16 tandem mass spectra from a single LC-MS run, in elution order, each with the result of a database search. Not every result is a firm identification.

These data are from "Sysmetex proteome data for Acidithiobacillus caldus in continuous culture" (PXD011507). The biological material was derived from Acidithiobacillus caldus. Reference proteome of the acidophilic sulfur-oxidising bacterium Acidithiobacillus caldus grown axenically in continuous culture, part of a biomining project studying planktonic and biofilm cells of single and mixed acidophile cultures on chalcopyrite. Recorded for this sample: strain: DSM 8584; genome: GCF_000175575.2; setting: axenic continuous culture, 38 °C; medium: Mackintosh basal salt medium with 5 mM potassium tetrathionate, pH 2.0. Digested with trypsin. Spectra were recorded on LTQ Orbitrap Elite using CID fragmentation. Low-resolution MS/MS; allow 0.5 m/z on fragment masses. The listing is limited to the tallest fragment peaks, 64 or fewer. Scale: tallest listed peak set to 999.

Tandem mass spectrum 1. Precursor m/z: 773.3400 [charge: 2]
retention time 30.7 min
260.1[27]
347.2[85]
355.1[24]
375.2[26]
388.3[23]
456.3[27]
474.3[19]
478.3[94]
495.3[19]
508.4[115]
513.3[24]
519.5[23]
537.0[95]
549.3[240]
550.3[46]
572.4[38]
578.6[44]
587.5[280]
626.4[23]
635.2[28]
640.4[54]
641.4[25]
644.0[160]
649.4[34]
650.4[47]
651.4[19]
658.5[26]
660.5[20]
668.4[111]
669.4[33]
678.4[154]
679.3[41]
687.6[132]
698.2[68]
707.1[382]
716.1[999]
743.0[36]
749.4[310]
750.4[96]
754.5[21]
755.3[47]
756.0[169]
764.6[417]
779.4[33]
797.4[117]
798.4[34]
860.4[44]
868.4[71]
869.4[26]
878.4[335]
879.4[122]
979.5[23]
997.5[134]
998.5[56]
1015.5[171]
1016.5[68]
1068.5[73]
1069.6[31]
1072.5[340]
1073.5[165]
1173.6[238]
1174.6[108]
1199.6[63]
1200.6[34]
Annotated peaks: 347.2 y3, 478.3 y4, 549.3 y5, 678.4 y6, 749.4 y7, 375.2 y7++, 878.4 y8, 1015.5 y9, 508.4 y9++, 1072.5 y10, 537.0 y10++, 1173.6 y11, 587.5 y11++, 644.0 y12++, 687.6 y13++, 716.1 y14++, 260.1 b3, 474.3 b5, 668.4 b7, 797.4 b8, 868.4 b9, 997.5 b10, 1068.5 b11, 1199.6 b12, 860.4 y8-H2O, 355.1 b4-H2O, 456.3 b5-H2O, 513.3 b6-H2O, 650.4 b7-H2O, 779.4 b8-H2O, 979.5 b10-H2O, 640.4 a7, 707.1 b14++ or y14-H2O++, 764.6 prec-H2O++, 550.3 y5 iso1, 669.4 b7 iso1, 679.3 y6 iso1, 750.4 y7 iso1, 798.4 b8 iso1, 869.4 b9 iso1, 879.4 y8 iso1, 1016.5 y9 iso1, 1069.6 b11 iso1, 1073.5 y10 iso1, 1174.6 y11 iso1, 1200.6 b12 iso1
Sequence: DGSITGHEAEAMGRD (secure)
Calculated mass: 1544.6525 Da
Matched intensity: 90%
Backbone bonds with an ion: 12 of 14

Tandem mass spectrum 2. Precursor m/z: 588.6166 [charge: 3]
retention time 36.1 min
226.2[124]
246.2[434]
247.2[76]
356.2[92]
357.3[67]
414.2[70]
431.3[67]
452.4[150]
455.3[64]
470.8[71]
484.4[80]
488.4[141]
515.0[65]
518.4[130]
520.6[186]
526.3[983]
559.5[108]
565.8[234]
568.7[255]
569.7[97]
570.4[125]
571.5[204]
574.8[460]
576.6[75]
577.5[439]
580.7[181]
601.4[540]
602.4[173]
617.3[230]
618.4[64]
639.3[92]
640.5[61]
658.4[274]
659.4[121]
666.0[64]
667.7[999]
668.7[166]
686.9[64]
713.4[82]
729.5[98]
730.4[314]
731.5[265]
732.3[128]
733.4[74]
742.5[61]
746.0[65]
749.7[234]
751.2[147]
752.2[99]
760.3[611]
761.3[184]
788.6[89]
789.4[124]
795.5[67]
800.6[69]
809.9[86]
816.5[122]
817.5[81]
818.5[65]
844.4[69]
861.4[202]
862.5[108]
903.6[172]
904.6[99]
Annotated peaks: 246.2 y2, 903.6 y8, 452.4 y8++, 667.7 y12++, 488.4 b5, 601.4 b6, 730.4 b7, 861.4 b8, 760.3 b14++, 795.5 b15++, 729.5 y7-H2O, 602.4 b6 iso1, 862.5 b8 iso1, 904.6 y8 iso1
Sequence: SDDLGLEMRGTLDDAR (favoured)

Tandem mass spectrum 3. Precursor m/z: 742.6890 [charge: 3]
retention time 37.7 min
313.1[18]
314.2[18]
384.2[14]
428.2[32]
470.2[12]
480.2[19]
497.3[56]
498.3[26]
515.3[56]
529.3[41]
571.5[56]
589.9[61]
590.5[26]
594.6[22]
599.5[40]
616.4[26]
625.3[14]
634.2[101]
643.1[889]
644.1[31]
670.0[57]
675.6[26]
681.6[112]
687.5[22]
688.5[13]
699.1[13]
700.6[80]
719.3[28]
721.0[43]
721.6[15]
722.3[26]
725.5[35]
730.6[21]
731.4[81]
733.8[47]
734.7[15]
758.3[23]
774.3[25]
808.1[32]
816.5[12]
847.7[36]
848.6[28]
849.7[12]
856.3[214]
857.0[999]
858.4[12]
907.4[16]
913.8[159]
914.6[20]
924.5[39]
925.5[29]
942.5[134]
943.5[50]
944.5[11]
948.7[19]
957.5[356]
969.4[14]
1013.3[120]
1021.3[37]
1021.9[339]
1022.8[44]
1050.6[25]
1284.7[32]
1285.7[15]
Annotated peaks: 529.3 y5, 616.4 y6, 687.5 y7, 1050.6 y10, 594.6 y11++, 1284.7 y12, 643.1 y12++, 700.6 y13++, 808.1 y15++, 856.3 y16++, 913.8 y17++, 1021.9 y19++, 681.6 y19+++, 515.3 b5, 942.5 b9, 497.3 b5-H2O, 924.5 b9-H2O, 634.2 y12-H2O++ or y12-NH3++, 943.5 b9 iso1, 1285.7 y12 iso1
Sequence: AIESNPNTDPHSFEASPSVAR (secure)
Calculated mass: 2225.0349 Da
Matched intensity: 48%
Backbone bonds with an ion: 11 of 20

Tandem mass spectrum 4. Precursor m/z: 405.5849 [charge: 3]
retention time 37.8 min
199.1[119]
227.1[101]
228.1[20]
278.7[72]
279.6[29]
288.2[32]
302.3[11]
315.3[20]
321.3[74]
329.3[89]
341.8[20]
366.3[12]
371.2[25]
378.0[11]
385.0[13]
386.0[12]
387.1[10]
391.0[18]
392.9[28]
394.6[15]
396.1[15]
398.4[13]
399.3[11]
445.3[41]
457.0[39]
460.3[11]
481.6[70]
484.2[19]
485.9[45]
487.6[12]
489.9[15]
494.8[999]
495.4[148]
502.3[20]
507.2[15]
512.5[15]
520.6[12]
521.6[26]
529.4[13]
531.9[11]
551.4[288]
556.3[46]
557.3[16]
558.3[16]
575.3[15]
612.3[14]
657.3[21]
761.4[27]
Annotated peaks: 288.2 y5++, 761.4 y7, 445.3 y8++, 494.8 y9++, 551.4 y10++, 227.1 b2, 199.1 a2
Sequence: LLVKGEDTLVK (secure)
Calculated mass: 1213.7282 Da
Matched intensity: 59%
Backbone bonds with an ion: 5 of 10

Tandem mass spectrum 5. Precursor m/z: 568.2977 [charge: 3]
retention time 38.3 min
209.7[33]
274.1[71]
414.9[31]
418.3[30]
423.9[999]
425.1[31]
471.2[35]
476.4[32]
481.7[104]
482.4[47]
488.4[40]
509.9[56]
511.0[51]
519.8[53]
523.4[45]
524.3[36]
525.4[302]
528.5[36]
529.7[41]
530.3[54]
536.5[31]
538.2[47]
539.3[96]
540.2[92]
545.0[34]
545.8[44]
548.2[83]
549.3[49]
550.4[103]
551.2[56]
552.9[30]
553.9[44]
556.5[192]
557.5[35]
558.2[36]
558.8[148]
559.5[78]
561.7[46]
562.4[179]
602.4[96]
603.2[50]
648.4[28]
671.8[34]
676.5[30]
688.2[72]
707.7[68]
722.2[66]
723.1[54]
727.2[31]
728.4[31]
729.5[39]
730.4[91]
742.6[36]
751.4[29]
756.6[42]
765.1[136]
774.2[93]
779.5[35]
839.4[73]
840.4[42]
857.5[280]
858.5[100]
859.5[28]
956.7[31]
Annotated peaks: 418.3 y3, 423.9 y7++, 545.8 y9++, 602.4 y10++, 525.4 y13+++, 857.5 b7, 765.1 b13++, 730.4 y6-NH3, 481.7 y8++ or y12-H2O+++, 562.4 prec-H2O+++, 858.5 b7 iso1
Sequence: ELTRLEDVAEESRR (secure)
Calculated mass: 1701.8646 Da
Matched intensity: 46%
Backbone bonds with an ion: 6 of 13

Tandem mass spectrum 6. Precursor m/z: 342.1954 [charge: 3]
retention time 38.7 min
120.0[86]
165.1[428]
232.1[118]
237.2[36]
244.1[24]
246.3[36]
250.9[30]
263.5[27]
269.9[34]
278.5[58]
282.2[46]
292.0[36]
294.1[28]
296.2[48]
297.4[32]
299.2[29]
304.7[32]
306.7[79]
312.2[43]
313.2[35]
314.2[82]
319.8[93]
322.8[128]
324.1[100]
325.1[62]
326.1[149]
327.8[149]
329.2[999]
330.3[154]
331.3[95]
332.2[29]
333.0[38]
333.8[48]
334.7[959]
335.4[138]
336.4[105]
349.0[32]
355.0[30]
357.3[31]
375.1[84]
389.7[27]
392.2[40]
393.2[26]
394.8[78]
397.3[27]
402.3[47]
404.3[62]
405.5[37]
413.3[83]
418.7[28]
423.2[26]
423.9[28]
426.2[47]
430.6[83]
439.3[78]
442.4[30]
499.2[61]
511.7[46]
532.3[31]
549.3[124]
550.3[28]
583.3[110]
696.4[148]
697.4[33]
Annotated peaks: 232.1 y2, 329.2 y3, 165.1 y3++, 499.2 y5, 306.7 y6++, 375.1 y7++, 439.3 y8++, 413.3 b3, 583.3 b5, 696.4 b6, 312.2 y3-NH3, 697.4 b6 iso1
Sequence: FQHLGLPGR (secure)
Calculated mass: 1023.5614 Da
Matched intensity: 37%
Backbone bonds with an ion: 7 of 8

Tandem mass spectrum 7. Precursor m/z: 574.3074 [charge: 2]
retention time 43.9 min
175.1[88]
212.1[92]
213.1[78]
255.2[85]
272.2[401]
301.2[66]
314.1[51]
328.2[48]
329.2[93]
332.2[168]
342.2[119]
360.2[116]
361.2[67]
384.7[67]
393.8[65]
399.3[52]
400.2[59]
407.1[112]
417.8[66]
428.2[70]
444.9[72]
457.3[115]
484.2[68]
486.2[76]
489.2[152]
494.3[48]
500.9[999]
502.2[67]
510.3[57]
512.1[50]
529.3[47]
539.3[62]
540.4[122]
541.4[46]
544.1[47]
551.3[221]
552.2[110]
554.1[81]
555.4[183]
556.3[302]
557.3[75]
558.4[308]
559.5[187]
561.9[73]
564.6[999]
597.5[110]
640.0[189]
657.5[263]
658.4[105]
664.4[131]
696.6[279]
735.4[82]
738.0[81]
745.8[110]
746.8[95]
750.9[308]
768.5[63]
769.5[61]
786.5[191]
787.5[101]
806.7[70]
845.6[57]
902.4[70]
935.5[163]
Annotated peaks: 494.3 y4, 551.3 y5, 664.4 y6, 735.4 y7, 935.5 y9, 342.2 b3, 484.2 b5, 597.5 b6, 769.5 b8
Sequence: VLEAALGDMTK (probable)
Calculated mass: 1146.5955 Da
Matched intensity: 11%
Backbone bonds with an ion: 7 of 10

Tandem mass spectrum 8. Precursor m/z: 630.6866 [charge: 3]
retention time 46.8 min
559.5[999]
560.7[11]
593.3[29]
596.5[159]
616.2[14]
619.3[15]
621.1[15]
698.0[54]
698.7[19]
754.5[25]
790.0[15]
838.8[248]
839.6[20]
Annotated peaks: 698.0 y13++, 754.5 y14++, 838.8 y16++, 559.5 y16+++
Sequence: LTPALHPMVAATGDALRR (uncertain)

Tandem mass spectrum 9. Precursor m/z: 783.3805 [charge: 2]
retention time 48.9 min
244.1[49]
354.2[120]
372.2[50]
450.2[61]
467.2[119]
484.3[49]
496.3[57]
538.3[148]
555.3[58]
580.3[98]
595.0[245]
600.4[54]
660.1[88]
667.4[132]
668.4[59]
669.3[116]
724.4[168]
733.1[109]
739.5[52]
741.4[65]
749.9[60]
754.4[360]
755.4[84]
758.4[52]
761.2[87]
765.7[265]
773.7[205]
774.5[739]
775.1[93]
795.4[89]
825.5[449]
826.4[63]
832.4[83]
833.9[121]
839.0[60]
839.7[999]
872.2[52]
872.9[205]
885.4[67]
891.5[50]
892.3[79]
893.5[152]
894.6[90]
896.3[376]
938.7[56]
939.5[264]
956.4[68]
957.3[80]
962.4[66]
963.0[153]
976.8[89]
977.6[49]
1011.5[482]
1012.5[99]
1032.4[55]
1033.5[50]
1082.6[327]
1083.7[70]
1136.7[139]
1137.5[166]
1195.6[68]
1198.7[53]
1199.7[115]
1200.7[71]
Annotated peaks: 580.3 y6, 667.4 y7, 754.4 y8, 825.5 y9, 1011.5 y10, 1082.6 y11, 1195.6 y12, 484.3 b5, 555.3 b6, 741.4 b7, 354.2 b4-NH3, 467.2 b5-NH3, 538.3 b6-NH3, 724.4 b7-NH3, 795.4 b8-NH3, 774.5 prec-H2O++, 668.4 y7 iso1, 755.4 y8 iso1, 826.4 y9 iso1, 1012.5 y10 iso1
Sequence: QGNALAWASSGGSGFR (probable)
Calculated mass: 1564.7383 Da
Matched intensity: 41%
Backbone bonds with an ion: 7 of 15

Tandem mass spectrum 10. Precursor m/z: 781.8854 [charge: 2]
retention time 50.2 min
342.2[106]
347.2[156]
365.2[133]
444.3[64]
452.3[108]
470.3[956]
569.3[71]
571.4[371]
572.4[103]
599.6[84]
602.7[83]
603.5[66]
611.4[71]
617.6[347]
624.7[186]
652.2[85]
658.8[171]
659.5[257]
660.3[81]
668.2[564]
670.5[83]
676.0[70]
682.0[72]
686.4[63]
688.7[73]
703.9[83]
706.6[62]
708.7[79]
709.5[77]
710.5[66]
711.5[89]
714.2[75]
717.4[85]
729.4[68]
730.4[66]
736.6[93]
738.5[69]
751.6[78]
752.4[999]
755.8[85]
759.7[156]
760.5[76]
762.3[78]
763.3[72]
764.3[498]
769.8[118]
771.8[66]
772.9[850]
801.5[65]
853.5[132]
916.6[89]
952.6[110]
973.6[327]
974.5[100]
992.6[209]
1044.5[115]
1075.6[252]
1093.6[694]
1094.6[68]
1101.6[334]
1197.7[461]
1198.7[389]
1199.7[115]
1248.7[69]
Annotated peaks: 470.3 y4, 571.4 y5, 670.5 y6, 801.5 y7, 916.6 y8, 973.6 y9, 1044.5 y10, 1101.6 y11, 1248.7 y12, 762.3 b9, 992.6 b11, 1093.6 b12, 452.3 y4-H2O, 659.5 y13-H2O++, 444.3 b5-H2O, 1075.6 b12-H2O, 772.9 prec-H2O++, 1094.6 b12 iso1
Sequence: GGISFGAGDMVTPPEK (secure)
Calculated mass: 1561.7446 Da
Matched intensity: 42%
Backbone bonds with an ion: 9 of 15

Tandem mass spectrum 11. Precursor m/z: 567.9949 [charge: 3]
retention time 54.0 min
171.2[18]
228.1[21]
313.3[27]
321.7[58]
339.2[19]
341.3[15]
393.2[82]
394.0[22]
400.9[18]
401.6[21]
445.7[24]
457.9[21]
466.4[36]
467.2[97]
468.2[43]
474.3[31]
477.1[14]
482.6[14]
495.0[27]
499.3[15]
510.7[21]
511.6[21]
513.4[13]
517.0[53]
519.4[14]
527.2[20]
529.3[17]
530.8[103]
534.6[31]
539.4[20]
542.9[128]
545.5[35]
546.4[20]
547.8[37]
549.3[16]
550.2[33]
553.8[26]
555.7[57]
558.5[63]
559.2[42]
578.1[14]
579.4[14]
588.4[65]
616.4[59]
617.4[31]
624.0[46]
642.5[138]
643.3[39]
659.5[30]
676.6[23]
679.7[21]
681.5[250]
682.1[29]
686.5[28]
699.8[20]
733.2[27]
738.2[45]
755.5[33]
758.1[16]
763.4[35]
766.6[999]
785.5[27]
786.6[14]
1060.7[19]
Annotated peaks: 545.5 y5, 642.5 y6, 755.5 y7, 588.4 y11++, 624.0 y12++, 681.5 y13++, 766.6 y15++, 228.1 b3, 474.3 b10++, 679.7 b14++, 530.8 b11++ or y10-H2O++, 643.3 y6 iso1
Sequence: AVGLDAPSHVLPVTGLR (secure)
Calculated mass: 1700.9574 Da
Matched intensity: 52%
Backbone bonds with an ion: 9 of 16

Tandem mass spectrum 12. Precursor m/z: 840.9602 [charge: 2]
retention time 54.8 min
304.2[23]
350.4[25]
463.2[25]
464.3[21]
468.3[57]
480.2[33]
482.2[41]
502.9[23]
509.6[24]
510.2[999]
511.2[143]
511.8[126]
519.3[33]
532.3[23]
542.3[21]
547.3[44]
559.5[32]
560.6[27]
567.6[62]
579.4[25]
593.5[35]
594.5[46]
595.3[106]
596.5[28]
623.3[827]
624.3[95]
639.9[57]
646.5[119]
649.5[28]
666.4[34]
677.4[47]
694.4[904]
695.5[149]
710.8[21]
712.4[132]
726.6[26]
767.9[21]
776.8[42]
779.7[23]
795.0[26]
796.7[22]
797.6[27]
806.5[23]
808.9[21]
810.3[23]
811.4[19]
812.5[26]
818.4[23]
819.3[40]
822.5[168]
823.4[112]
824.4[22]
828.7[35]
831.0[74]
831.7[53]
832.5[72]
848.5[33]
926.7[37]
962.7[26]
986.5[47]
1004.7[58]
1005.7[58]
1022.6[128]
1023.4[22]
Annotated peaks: 559.5 y4, 1022.6 y9, 511.8 y9++, 646.5 y12++, 532.3 a5
Sequence: FLEGIVPPPGDDLRR (probable)
Calculated mass: 1679.8995 Da
Matched intensity: 7%
Backbone bonds with an ion: 3 of 14

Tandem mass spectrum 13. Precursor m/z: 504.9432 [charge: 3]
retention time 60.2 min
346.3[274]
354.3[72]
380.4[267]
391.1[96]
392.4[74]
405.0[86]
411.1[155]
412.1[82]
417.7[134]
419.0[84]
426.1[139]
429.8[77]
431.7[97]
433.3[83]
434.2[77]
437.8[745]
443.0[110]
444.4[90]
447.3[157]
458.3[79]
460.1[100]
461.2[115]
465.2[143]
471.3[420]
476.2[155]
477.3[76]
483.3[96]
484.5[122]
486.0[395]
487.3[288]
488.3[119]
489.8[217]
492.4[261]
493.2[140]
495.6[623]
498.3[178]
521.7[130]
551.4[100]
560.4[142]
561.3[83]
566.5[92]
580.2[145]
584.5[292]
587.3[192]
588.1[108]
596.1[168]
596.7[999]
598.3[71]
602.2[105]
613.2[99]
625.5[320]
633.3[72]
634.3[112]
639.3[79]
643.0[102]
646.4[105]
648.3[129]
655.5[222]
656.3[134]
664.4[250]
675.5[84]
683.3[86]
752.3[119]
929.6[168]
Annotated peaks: 471.3 y5, 584.5 y6, 655.5 y7, 458.3 y9++, 551.4 y11++, 483.3 b5, 598.3 b6, 429.8 b8++, 929.6 b9, 566.5 y6-H2O, 639.3 b13-H2O++
Sequence: ALNIADMEALPGVAK (secure)
Calculated mass: 1511.8018 Da
Matched intensity: 15%
Backbone bonds with an ion: 6 of 14

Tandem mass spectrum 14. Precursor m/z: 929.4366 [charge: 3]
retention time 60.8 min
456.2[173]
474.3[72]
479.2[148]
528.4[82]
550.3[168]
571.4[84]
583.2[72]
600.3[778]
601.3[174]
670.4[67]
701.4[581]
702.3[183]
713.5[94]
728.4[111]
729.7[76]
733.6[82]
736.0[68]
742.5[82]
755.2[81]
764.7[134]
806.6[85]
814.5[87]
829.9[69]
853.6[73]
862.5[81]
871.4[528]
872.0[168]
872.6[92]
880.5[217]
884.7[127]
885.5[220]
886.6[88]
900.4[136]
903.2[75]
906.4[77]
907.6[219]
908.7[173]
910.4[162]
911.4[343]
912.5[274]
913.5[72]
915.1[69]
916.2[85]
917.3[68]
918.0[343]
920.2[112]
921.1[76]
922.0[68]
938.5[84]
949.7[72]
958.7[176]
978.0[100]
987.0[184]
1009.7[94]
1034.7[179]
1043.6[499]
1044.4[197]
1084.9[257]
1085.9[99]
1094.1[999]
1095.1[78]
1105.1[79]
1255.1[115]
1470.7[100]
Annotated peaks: 600.3 y5, 701.4 y6, 814.5 y7, 871.4 y8, 938.5 b8, 1470.7 b13, 736.0 b13++, 764.7 b14++, 829.9 b15++, 958.7 b18++, 987.0 b19++, 1043.6 b20++, 1094.1 b21++, 583.2 y5-NH3, 853.6 y8-H2O, 911.4 y9-NH3, 1105.1 y21-H2O++, 978.0 b19-H2O++, 1034.7 b20-H2O++, 1084.9 b21-H2O++, 880.5 b16++ or y17-H2O++, 910.4 y9-H2O or a8, 601.3 y5 iso1, 702.3 y6 iso1
Sequence: MQTQATNYADQFAGMTVGGLTPAQER (probable)
Calculated mass: 2785.2800 Da
Matched intensity: 57%
Backbone bonds with an ion: 8 of 25

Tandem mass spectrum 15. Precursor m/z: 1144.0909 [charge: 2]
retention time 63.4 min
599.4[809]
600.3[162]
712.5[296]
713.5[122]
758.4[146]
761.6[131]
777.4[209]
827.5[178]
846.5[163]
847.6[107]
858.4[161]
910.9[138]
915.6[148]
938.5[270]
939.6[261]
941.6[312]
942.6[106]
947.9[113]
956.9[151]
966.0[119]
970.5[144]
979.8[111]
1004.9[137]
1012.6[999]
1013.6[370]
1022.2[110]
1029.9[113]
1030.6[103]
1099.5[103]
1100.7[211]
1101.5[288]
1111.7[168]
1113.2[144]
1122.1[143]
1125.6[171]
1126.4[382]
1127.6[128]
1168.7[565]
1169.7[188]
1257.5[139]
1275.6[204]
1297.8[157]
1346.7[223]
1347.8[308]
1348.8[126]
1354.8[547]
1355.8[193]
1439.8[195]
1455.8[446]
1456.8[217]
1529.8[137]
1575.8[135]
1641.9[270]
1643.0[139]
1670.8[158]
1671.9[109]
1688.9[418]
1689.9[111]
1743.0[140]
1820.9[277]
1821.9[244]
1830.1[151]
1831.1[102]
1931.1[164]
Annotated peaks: 599.4 y5, 712.5 y6, 827.5 y7, 941.6 y8, 1012.6 y9, 1111.7 y10, 1168.7 y11, 1297.8 y12, 1354.8 y13, 1455.8 y14, 1641.9 y16, 1743.0 y17, 1830.1 y18, 1931.1 y19, 966.0 y19++, 1100.7 y22++, 1275.6 b14, 1346.7 b15, 1575.8 b17, 1688.9 b18, 1101.5 b12-H2O, 1257.5 b14-H2O, 1670.8 b18-H2O, 915.6 b10-H2O or y18++, 600.3 y5 iso1, 713.5 y6 iso1, 942.6 y8 iso1, 1013.6 y9 iso1, 1169.7 y11 iso1, 1355.8 y13 iso1, 1456.8 y14 iso1, 1643.0 y16 iso1, 1671.9 b18-H2O iso1, 1689.9 b18 iso1, 1831.1 y18 iso1
Sequence: SVGITSTGETGEGVANDLPELLK (secure)
Calculated mass: 2286.1591 Da
Matched intensity: 65%
Backbone bonds with an ion: 15 of 22

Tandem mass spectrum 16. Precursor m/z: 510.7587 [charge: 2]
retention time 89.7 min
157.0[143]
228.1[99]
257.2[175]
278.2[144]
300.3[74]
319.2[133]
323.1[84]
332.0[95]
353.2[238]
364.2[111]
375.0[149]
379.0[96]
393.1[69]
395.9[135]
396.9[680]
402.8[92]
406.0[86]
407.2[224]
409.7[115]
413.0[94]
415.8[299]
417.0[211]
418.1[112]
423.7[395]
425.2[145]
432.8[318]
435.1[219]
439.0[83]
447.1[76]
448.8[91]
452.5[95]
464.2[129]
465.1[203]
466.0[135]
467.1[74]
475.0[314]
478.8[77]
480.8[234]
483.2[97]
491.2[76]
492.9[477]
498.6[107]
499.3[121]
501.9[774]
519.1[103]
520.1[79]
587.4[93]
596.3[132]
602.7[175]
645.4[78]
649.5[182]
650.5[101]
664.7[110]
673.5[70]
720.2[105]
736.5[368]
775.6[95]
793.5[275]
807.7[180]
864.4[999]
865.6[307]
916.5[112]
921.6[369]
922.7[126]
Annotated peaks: 278.2 y2, 407.2 y3, 649.5 y5, 736.5 y6, 793.5 y7, 864.4 y8, 432.8 y8++, 921.6 y9, 596.3 b7-H2O, 257.2 a4, 501.9 prec-H2O++, 650.5 y5 iso1, 865.6 y8 iso1, 922.7 y9 iso1
Sequence: VGAGSEIEMK (secure)
Calculated mass: 1019.4957 Da
Matched intensity: 38%
Backbone bonds with an ion: 7 of 9